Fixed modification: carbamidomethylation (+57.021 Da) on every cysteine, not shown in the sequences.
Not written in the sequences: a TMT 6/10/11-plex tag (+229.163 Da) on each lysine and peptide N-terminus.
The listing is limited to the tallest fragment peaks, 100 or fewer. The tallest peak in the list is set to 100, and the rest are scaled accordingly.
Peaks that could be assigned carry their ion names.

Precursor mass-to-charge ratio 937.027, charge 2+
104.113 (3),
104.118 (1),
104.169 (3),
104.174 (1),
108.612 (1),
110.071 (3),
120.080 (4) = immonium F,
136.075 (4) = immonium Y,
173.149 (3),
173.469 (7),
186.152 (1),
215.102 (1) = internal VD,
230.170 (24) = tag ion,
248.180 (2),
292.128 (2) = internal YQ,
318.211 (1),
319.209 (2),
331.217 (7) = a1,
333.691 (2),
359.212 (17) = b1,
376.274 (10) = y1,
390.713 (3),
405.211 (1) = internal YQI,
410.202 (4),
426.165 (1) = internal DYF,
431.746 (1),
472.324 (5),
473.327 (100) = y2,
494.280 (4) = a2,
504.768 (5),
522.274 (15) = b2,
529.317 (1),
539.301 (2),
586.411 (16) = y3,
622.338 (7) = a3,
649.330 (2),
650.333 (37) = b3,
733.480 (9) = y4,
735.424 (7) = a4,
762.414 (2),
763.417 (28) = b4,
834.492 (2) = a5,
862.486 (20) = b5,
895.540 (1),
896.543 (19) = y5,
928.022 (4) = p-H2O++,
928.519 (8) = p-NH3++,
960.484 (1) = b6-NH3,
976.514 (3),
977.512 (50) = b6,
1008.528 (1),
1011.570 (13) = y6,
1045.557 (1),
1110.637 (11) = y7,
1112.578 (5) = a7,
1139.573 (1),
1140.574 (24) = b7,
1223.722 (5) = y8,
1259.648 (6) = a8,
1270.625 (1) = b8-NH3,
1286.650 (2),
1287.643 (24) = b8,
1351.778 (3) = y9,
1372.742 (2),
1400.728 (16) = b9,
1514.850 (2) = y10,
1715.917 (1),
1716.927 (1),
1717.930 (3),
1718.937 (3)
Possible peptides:
#1 EYQIVDYFLPK	confident
Mods: only the fixed ones; Elemental formula: C85[13C]8H139N15[15N]2O23; Theoretical neutral mass: 1872.0439 Da; Intensity explained: 88%; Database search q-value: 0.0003; Protein match: Small ribosomal subunit protein uS5 (CTHT_0047910, G0SAV4); Location: 73-83; Organism: Chaetomium thermophilum; Neutral mass: 1872.039 Da; Order taken from the database: none

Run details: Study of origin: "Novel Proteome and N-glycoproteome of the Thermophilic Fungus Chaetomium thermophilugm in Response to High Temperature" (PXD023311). The specimen is from Thermochaetoides thermophila. Sample conditions: strain: CGMCC 3.17990; material: mycelium; medium: CCM medium; time: 3 days growth; temperature: 30, 50 and 55 °C mixed in one TMT set; fraction: 8. The digestion used trypsin. For these measurements the instrument was Q Exactive Plus and fragmentation was done by HCD.